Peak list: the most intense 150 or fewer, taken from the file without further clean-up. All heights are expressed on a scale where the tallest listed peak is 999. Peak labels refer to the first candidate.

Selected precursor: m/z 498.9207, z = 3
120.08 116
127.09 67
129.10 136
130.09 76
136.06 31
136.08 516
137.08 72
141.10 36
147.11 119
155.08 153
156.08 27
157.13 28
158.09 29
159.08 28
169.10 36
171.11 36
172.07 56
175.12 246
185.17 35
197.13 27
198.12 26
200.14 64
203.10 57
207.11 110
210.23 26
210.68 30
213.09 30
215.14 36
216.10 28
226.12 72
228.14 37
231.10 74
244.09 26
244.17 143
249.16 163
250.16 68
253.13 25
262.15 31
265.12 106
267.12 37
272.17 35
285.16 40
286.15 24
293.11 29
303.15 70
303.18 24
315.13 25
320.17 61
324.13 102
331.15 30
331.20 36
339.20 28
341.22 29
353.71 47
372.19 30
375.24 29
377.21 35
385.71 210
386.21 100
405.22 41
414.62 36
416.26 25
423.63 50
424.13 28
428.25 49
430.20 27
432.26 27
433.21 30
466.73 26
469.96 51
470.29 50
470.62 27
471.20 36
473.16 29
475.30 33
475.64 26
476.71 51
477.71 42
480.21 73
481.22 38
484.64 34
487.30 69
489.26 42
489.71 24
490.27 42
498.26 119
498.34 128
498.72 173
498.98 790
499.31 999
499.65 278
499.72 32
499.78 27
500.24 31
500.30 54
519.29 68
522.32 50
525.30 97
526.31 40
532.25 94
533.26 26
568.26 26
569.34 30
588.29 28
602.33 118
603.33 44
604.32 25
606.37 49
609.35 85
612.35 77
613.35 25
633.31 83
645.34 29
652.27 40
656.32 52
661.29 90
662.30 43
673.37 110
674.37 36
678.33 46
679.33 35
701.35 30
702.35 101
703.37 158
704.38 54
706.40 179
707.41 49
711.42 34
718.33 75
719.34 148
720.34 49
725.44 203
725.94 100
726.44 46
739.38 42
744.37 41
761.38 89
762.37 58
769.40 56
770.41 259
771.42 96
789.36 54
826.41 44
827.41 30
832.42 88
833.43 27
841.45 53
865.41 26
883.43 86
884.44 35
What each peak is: 136.08 (imm(Y)) | 137.08 (imm(Y) isotope) | 156.08 (y1) | 253.13 (y2) | 303.15 (b2-NH3) | 320.17 (b2) | 331.15 (b5++) | 353.71 (y6++) | 522.32 (y4) | 532.25 (b4) | 533.26 (b4 isotope) | 588.29 (y10++) | 609.35 (y5) | 661.29 (b5) | 662.30 (b5 isotope) | 706.40 (y6) | 707.41 (y6 isotope) | 789.36 (b6)
Possible peptides:
* YRPDEQPSLRPH (fair)
Neutral mass: 1493.740 Da

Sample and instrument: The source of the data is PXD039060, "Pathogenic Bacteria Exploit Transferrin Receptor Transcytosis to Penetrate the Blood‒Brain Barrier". The material is from Homo sapiens. Conditions of this sample: strain: HBMEC (human brain microvascular endothelial cells). The proteins were cleaved with trypsin. For these measurements the instrument was Q Exactive HF and fragmentation was done by HCD.